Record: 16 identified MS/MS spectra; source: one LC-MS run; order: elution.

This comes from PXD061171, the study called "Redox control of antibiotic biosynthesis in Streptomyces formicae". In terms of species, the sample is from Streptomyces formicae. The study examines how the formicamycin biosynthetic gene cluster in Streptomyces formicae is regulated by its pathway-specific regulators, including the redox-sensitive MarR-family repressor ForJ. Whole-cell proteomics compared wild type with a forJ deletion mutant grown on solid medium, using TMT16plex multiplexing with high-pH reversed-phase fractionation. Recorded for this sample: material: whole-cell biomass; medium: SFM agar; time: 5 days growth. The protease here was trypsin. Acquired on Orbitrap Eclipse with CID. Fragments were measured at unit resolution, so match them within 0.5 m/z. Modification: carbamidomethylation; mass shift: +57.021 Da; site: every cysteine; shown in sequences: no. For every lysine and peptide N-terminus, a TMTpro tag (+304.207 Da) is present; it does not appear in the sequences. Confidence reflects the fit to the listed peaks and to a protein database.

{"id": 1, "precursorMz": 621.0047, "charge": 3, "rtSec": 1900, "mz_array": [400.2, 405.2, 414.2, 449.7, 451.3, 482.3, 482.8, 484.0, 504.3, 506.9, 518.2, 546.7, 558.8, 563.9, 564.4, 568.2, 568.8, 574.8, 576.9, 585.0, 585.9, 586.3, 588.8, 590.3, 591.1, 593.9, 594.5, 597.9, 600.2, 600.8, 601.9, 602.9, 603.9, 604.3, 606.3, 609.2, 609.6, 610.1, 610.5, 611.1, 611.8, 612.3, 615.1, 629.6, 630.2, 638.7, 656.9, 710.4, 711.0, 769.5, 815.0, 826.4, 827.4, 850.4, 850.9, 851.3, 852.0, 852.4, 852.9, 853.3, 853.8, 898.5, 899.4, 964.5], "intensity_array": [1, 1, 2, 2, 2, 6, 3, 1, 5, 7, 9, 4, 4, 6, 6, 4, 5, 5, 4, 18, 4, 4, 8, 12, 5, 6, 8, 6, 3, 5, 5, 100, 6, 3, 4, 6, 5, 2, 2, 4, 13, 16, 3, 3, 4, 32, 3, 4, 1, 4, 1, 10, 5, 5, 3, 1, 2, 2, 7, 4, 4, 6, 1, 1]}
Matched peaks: 451.3 = y1; 769.5 = y4; 826.4 = y5; 898.5 = b7; 518.2 = b8++ or y7++; 899.4 = b7 13C
Matches:
- HGAGTVAHGCTGK, fairly confident
Modifications: only the fixed ones
Backbone bonds with an ion: 4 of 12
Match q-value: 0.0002
Species: Streptomyces formicae

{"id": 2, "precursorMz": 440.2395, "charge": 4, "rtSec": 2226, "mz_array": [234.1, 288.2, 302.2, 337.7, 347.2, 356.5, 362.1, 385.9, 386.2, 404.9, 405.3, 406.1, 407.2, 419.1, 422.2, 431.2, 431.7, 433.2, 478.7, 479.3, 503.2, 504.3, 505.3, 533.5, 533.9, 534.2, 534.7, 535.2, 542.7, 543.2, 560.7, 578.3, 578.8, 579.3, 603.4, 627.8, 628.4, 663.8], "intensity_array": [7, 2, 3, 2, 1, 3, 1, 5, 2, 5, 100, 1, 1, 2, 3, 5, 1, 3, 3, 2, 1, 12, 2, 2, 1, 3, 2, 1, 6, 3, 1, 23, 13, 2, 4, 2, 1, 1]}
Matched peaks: 542.7 = y9++; 578.3 = y10++; 433.2 = b1; 504.3 = b2; 603.4 = b3; 422.2 = y3-NH3; 405.3 = a1; 505.3 = b2 13C
Matches:
- QAVAQATHHATYR, confident
Modifications: only the fixed ones
Backbone bonds with an ion: 4 of 12
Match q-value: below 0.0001
Species: Streptomyces formicae

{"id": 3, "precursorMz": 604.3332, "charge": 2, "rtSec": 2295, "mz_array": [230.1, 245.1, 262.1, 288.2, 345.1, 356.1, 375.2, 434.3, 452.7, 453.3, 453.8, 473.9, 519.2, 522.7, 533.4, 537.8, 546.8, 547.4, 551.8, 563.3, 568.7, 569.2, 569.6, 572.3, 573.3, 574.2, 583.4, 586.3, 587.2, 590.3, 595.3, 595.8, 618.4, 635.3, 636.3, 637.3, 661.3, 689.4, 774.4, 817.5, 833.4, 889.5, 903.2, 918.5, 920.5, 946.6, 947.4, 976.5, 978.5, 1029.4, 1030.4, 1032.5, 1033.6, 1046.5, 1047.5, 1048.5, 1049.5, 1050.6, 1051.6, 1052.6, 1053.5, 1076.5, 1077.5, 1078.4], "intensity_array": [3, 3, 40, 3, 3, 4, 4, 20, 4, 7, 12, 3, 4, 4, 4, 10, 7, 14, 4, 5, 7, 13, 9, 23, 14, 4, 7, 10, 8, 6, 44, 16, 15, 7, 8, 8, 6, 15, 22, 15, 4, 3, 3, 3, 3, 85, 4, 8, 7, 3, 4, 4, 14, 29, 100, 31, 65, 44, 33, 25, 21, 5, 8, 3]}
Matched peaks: 262.1 = y2; 590.3 = y5; 661.3 = y6; 774.4 = y7; 434.3 = b1; 547.4 = b2; 618.4 = b3; 689.4 = b4; 817.5 = b5; 946.6 = b6; 1033.6 = b7; 245.1 = y2-NH3; 572.3 = y5-H2O; 918.5 = a6; 595.3 = p-H2O++; 947.4 = b6 13C
Matches:
- ELAAQESR, confident
Modifications: only the fixed ones
Backbone bonds with an ion: 7 of 7
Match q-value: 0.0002
Species: Streptomyces formicae

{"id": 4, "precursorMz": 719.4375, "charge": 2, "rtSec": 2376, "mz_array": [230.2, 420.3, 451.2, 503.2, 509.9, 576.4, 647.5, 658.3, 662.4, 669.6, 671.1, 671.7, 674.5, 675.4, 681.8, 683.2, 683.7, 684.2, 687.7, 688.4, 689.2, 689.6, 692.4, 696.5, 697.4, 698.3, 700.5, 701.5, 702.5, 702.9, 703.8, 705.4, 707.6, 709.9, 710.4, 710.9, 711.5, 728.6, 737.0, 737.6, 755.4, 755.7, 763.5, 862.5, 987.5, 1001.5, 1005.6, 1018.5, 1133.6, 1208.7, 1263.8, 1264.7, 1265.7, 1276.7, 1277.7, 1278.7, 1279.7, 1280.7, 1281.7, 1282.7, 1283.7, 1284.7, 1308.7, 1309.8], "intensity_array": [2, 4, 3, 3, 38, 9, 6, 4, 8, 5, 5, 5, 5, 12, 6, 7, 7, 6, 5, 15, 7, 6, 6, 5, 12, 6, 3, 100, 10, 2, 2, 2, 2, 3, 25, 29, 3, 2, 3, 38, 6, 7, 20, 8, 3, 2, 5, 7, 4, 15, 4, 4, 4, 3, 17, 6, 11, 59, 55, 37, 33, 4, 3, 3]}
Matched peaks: 451.2 = y1; 763.5 = y5; 862.5 = y6; 509.9 = y7++; 420.3 = b1; 576.4 = b2; 675.4 = b3; 987.5 = b7; 658.3 = b3-NH3; 755.4 = b4-NH3; 647.5 = a3; 710.4 = p-H2O++
Matches:
- DRVPGGTK, confident
Modifications: only the fixed ones
Backbone bonds with an ion: 4 of 7
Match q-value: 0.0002
Species: Streptomyces formicae

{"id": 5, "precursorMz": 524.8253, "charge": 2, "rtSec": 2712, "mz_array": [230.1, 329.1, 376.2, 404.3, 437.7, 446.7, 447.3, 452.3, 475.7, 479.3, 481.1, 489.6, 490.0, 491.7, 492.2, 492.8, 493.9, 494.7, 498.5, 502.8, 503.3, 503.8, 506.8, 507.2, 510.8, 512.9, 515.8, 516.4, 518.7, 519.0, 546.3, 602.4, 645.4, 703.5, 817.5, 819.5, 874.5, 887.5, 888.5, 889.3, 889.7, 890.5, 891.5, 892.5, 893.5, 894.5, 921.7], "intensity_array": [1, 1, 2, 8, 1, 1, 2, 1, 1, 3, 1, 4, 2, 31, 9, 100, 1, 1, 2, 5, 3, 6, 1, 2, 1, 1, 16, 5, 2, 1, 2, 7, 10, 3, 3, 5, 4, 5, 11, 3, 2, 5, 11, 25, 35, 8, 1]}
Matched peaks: 546.3 = y6; 645.4 = y7; 404.3 = b1; 503.3 = b2; 602.4 = b3; 703.5 = b4; 817.5 = b6; 874.5 = b7; 515.8 = p-H2O++
Matches:
- VVVTGGGR, fairly confident
Modifications: only the fixed ones
Backbone bonds with an ion: 6 of 7
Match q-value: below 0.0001
Species: Streptomyces formicae

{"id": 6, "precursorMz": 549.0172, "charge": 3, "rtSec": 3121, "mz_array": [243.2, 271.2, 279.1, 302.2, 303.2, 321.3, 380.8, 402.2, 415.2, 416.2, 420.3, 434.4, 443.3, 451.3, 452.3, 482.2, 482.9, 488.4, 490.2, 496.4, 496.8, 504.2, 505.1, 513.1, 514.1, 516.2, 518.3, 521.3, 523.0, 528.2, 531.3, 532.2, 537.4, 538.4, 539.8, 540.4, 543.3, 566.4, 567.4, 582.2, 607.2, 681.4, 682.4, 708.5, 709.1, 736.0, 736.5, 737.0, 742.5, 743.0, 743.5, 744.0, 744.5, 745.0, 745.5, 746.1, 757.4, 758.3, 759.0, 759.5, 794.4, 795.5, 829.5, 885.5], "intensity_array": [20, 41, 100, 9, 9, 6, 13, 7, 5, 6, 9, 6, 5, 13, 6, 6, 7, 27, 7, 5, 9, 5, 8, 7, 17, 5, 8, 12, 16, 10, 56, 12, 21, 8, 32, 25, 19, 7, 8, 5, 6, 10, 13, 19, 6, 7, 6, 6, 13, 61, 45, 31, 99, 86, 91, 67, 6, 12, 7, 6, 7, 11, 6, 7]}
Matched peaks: 451.3 = y1; 885.5 = y5; 443.3 = y5++; 380.8 = b4++; 742.5 = b4-H2O; 420.3 = b5-H2O++; 521.3 = y6++ or y2-NH3; 543.3 = p-H2O+++
Matches:
- SLVRPLHSK, fairly confident
Modifications: only the fixed ones
Backbone bonds with an ion: 2 of 8
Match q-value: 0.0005
Species: Streptomyces formicae

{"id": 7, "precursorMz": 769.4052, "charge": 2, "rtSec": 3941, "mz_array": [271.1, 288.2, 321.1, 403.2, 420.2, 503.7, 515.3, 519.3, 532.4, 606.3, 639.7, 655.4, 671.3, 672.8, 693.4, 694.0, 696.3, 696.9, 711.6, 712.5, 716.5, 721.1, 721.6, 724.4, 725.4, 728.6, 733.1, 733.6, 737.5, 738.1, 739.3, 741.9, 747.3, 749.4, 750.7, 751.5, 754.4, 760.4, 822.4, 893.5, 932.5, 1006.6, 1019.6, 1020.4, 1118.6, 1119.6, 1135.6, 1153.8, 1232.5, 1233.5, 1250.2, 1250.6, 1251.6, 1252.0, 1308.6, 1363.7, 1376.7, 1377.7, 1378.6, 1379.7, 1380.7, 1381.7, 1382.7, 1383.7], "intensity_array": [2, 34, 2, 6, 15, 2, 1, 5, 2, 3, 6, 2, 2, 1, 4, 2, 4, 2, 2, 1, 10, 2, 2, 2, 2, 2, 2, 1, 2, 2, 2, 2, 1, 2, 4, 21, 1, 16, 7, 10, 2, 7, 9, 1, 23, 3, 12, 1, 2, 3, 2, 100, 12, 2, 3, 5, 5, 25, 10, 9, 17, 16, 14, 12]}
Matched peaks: 288.2 = y2; 403.2 = y3; 716.5 = y6; 932.5 = y8; 1019.6 = y9; 1118.6 = y10; 420.2 = b1; 519.3 = b2; 606.3 = b3; 693.4 = b4; 822.4 = b5; 893.5 = b6; 1006.6 = b7; 1135.6 = b8; 1250.6 = b9; 1363.7 = b10; 271.1 = y2-NH3; 1232.5 = b9-H2O; 760.4 = p-H2O++; 1119.6 = y10 13C; 1251.6 = b9 13C
Matches:
- DVSSEAIEDLR, confident
Modifications: only the fixed ones
Backbone bonds with an ion: 10 of 10
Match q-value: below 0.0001
Species: Streptomyces formicae

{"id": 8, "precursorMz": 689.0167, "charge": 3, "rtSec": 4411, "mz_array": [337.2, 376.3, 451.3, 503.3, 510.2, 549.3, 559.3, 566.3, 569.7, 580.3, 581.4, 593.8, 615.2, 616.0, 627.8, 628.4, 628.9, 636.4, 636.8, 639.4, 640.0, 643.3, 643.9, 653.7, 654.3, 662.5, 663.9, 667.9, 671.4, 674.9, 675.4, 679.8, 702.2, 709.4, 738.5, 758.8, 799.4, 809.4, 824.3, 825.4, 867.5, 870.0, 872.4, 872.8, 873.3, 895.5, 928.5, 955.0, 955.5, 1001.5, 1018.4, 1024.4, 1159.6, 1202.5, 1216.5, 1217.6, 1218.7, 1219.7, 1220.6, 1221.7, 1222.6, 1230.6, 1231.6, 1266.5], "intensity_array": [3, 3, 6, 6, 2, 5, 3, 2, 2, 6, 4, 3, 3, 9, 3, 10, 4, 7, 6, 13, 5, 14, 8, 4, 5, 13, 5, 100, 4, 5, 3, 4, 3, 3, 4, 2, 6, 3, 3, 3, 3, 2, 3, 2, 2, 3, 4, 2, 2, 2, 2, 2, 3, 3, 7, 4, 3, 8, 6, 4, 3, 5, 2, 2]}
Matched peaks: 549.3 = y4; 662.5 = y5; 799.4 = y6; 928.5 = y7; 709.4 = b4; 895.5 = b6; 1024.4 = b7; 1266.5 = b9
Matches:
- GM(+15.99)EAGEELEHLQVFR, fairly confident
Modifications: oxidation on M2
Backbone bonds with an ion: 7 of 14
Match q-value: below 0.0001
Species: Streptomyces formicae

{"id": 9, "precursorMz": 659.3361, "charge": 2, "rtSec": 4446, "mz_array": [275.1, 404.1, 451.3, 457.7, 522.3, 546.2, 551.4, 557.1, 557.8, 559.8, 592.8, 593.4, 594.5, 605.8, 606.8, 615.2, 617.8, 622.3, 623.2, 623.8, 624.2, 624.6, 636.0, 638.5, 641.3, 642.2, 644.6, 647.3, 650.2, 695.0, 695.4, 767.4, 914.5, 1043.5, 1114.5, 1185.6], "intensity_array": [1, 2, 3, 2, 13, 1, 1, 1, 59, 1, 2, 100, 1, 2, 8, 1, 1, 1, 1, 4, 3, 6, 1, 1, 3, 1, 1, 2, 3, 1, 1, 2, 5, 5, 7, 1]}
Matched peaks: 275.1 = y3; 404.1 = y4; 767.4 = b4; 1043.5 = b6; 522.3 = b6++; 1114.5 = b7; 1185.6 = b8; 650.2 = p-H2O++
Matches:
- VYEAFEAAN, fairly confident
Modifications: only the fixed ones
Backbone bonds with an ion: 5 of 8
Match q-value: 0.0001
Species: Streptomyces formicae

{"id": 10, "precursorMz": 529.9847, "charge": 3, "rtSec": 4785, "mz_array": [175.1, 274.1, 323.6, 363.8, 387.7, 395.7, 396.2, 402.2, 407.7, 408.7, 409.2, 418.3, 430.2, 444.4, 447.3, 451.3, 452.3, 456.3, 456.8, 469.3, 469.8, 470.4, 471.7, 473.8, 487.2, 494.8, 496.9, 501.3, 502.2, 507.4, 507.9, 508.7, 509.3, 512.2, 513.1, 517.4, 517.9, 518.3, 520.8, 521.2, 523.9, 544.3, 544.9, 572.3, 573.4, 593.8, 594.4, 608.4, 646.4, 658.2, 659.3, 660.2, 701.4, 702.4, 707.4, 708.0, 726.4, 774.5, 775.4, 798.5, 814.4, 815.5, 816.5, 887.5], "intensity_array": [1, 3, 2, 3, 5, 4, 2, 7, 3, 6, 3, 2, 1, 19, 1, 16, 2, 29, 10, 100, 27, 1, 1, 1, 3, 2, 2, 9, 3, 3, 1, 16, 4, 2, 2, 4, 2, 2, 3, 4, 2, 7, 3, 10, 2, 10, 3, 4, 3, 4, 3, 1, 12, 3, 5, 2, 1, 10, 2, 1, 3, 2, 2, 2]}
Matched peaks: 274.1 = y2; 402.2 = y3; 501.3 = y4; 572.3 = y5; 701.4 = y6; 814.4 = y7; 407.7 = y7++; 517.4 = b2; 646.4 = b3; 774.5 = b4; 887.5 = b5; 444.4 = b5++; 508.7 = b6++; 544.3 = b7++; 593.8 = b8++; 707.4 = b10++; 502.2 = y4 13C; 573.4 = y5 13C; 702.4 = y6 13C; 775.4 = b4 13C; 815.5 = y7 13C
Matches:
- LVEQLEAVQVR, fairly confident
Modifications: only the fixed ones
Backbone bonds with an ion: 9 of 10
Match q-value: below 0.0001
Species: Streptomyces formicae

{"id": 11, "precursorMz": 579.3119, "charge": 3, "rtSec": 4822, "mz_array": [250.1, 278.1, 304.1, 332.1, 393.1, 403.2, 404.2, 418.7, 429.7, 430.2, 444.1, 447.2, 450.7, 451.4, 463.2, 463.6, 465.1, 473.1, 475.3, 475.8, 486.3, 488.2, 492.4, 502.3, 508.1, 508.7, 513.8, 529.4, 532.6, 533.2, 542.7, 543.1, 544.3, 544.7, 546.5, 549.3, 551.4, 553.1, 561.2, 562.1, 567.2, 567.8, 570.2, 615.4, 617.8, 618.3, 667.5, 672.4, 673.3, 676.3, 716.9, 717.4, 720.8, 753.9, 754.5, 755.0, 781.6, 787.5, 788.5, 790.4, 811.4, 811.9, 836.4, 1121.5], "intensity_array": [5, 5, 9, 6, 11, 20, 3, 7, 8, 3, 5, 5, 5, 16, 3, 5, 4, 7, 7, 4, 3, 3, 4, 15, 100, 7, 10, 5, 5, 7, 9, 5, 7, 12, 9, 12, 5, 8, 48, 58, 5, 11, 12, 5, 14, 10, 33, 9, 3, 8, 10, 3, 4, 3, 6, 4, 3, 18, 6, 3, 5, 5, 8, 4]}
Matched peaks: 304.1 = y2; 403.2 = y3; 502.3 = y4; 615.4 = y5; 672.4 = y6; 787.5 = y7; 450.7 = y8++; 676.3 = b3; 836.4 = b4; 1121.5 = b7; 561.2 = b7++; 617.8 = b8++; 667.5 = b9++; 716.9 = b10++; 781.6 = b11++; 529.4 = b2-H2O; 404.2 = y3 13C; 673.3 = y6 13C; 788.5 = y7 13C
Matches:
- ELECLDGLVVER, fairly confident
Modifications: only the fixed ones
Backbone bonds with an ion: 9 of 11
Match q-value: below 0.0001
Species: Streptomyces formicae

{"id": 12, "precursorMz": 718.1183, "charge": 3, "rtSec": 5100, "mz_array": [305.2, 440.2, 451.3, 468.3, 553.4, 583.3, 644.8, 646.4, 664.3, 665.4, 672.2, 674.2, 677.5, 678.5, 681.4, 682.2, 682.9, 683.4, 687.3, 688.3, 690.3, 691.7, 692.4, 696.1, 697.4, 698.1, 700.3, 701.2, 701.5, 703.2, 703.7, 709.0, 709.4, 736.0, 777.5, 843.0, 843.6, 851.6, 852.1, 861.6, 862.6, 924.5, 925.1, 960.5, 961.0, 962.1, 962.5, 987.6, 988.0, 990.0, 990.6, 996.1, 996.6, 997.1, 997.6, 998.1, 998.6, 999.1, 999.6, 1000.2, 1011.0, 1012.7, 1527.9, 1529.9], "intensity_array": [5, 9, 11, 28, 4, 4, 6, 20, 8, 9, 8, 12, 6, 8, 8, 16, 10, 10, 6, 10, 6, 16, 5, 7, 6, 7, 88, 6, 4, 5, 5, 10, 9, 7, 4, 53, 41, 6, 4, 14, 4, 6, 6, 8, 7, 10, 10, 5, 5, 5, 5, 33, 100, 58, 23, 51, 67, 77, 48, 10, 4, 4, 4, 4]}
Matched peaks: 451.3 = y1; 861.6 = y5; 644.8 = y9++; 688.3 = y10++; 843.0 = y13++; 468.3 = b1; 678.5 = b3; 777.5 = b4; 851.6 = b13++; 440.2 = a1; 646.4 = b9++ or y3-NH3; 862.6 = y5 13C
Matches:
- YPLVSALSRPTIVK, fairly confident
Modifications: only the fixed ones
Backbone bonds with an ion: 6 of 13
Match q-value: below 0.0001
Species: Streptomyces formicae

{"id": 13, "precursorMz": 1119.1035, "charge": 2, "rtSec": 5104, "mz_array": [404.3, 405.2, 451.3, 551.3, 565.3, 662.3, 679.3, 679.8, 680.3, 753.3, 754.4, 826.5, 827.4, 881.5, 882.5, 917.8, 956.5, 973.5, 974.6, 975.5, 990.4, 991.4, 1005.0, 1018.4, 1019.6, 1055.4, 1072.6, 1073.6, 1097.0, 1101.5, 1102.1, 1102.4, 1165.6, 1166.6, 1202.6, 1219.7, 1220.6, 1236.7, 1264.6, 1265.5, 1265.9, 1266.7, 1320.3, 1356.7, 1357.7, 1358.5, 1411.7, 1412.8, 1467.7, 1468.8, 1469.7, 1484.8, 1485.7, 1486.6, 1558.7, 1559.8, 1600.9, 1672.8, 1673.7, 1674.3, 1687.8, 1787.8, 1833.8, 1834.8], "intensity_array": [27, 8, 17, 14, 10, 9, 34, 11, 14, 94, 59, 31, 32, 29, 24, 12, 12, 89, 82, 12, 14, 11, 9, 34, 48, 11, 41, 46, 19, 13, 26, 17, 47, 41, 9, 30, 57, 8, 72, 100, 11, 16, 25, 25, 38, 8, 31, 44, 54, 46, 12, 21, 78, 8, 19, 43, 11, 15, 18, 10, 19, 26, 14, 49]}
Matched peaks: 451.3 = y1; 565.3 = y2; 679.3 = y3; 826.5 = y4; 973.5 = y5; 1072.6 = y6; 1219.7 = y7; 1356.7 = y8; 1484.8 = y9; 1833.8 = y12; 404.3 = b1; 551.3 = b2; 753.3 = b4; 881.5 = b5; 1018.4 = b6; 1165.6 = b7; 1264.6 = b8; 1411.7 = b9; 1558.7 = b10; 1672.8 = b11; 662.3 = y3-NH3; 956.5 = y5-NH3; 1202.6 = y7-NH3; 1236.7 = a8; 405.2 = b1 13C; 754.4 = b4 13C; 1166.6 = b7 13C; 1673.7 = b11 13C
Matches:
- VFSDQHFVFFNNK, confident
Modifications: only the fixed ones
Backbone bonds with an ion: 11 of 12
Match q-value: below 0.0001
Species: Streptomyces formicae

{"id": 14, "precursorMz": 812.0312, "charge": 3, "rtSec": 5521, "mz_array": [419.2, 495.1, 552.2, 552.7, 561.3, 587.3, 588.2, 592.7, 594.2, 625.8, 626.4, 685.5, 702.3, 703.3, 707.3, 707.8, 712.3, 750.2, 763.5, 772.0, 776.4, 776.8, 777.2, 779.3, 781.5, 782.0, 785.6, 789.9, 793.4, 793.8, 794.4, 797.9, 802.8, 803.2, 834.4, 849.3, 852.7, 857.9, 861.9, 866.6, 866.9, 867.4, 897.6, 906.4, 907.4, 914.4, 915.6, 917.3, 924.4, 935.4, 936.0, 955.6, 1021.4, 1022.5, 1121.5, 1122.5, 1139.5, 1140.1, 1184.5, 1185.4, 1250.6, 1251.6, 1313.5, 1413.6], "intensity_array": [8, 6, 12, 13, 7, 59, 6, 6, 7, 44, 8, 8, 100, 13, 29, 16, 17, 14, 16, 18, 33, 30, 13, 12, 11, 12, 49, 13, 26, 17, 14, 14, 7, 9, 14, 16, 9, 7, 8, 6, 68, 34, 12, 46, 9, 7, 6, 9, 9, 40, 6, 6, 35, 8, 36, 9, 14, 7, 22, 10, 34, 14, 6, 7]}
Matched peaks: 419.2 = y3; 587.3 = y5; 702.3 = y6; 849.3 = y7; 906.4 = y8; 1021.4 = y9; 1184.5 = y10; 592.7 = y10++; 1313.5 = y11; 750.2 = y12++; 834.4 = b4; 935.4 = b5; 1121.5 = b6; 561.3 = b6++; 1250.6 = b7; 625.8 = b7++; 1413.6 = b8; 707.3 = b8++; 793.4 = b10++; 866.9 = b11++; 924.4 = b12++; 857.9 = b11-H2O++; 588.2 = y5 13C; 703.3 = y6 13C; 907.4 = y8 13C; 1022.5 = y9 13C; 1122.5 = b6 13C; 1185.4 = y10 13C; 1251.6 = b7 13C
Matches:
- IDDWTWEYDGFDPADER, confident
Modifications: only the fixed ones
Backbone bonds with an ion: 10 of 16
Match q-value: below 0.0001
Species: Streptomyces formicae

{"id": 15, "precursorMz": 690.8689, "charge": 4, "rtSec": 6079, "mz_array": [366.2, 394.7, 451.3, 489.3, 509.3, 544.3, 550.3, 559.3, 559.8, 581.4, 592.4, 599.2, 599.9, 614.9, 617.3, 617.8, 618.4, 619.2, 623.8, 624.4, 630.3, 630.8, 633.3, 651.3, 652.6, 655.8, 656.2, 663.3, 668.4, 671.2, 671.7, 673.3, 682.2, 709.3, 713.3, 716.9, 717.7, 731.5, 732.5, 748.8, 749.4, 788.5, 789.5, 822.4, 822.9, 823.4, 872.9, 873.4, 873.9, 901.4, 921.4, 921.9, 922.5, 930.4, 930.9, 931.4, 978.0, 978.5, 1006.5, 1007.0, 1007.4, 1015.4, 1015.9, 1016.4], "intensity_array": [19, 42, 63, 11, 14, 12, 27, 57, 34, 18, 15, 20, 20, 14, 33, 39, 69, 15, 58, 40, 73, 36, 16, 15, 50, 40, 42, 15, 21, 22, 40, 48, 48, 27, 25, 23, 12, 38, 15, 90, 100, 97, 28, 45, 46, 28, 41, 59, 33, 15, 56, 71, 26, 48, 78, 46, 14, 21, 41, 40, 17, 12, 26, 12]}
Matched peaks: 651.3 = y5; 656.2 = y11++; 749.4 = y13++; 822.9 = y14++; 873.4 = y15++; 930.9 = y16++; 1015.9 = y18++; 489.3 = b2; 618.4 = b3; 731.5 = b4; 788.5 = b5; 901.4 = b6; 1016.4 = b7; 716.9 = b11-H2O++; 713.3 = y12++ or b4-H2O; 732.5 = b4 13C; 789.5 = b5 13C
Matches:
- ALELGLDTFADLHPNVVAFEER, confident
Modifications: only the fixed ones
Backbone bonds with an ion: 10 of 21
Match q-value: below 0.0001
Species: Streptomyces formicae

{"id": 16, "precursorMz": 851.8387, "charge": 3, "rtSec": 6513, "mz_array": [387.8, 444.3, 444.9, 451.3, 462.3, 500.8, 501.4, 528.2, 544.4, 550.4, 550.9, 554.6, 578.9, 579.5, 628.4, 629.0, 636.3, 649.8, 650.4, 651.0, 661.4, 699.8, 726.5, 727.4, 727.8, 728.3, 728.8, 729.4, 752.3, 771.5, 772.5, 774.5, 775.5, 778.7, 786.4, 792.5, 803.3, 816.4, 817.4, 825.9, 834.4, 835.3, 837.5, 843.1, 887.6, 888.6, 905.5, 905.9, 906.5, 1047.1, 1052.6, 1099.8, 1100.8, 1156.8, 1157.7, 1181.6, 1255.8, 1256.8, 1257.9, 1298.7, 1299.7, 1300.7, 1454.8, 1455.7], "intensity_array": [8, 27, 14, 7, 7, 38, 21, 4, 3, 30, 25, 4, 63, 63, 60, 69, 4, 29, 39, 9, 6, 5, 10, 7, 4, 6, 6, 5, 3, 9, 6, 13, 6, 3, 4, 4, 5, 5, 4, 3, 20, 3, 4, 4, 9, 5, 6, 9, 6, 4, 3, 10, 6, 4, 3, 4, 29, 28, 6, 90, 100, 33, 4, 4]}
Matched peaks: 462.3 = y4; 771.5 = y7; 1298.7 = y12; 649.8 = y12++; 1454.8 = y14; 727.8 = y14++; 834.4 = y16++; 661.4 = b4; 774.5 = b5; 387.8 = b5++; 887.6 = b6; 500.8 = b7++; 1099.8 = b8; 550.4 = b8++; 1156.8 = b9; 578.9 = b9++; 1255.8 = b10; 628.4 = b10++; 444.3 = y4-H2O; 775.5 = b5 13C; 888.6 = b6 13C; 1100.8 = b8 13C; 1157.7 = b9 13C; 1256.8 = b10 13C; 1455.7 = y14 13C
Matches:
- ATALLLLVGVPDPAM(+15.99)PIVTSVR, fairly confident
Modifications: oxidation on M15
Backbone bonds with an ion: 9 of 21
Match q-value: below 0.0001
Species: Streptomyces formicae